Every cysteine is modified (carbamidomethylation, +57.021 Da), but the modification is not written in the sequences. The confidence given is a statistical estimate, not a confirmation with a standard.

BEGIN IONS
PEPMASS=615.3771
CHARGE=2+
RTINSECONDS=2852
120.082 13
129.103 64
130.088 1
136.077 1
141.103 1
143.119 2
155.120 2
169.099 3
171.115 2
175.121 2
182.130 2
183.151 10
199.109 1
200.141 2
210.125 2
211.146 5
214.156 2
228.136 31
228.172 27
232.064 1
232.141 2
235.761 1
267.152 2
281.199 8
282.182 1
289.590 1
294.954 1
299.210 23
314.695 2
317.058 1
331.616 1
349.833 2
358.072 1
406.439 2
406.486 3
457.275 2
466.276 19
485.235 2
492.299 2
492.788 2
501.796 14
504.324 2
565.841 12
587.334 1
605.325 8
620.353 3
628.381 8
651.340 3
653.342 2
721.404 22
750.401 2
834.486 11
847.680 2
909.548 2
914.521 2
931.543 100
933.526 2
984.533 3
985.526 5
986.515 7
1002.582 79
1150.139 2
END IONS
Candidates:
- VKAPITQFLGR 99%
Error: +8.5 ppm | Explained intensity: 66% | Taxon: Homo sapiens | Residues whose order the peaks leave open: F8-L9
Fragment ions:
931.543,y8+
1002.582,y9+
228.172,b2+
299.210,b3+
721.404,y6+
466.276,y8++
501.796,y9++
120.082,imm F
565.841,y10++
834.486,y7+
281.199,b3-H2O+
211.146,b2-NH3+
620.353,y5+
169.099,int. AP
232.141,y2+
914.521,y8-NH3+
492.299,y4+
175.121,y1+
457.275,y8-H2O++
171.115,int. LG
143.119,int. LG-CO
200.141,int. KA
492.788,y9-H2O++
141.103,int. AP-CO
282.182,b3-NH3+

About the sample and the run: The analysed material came from Homo sapiens. The protein sample was treated with trypsin for digestion. Fragmentation was done with HCD.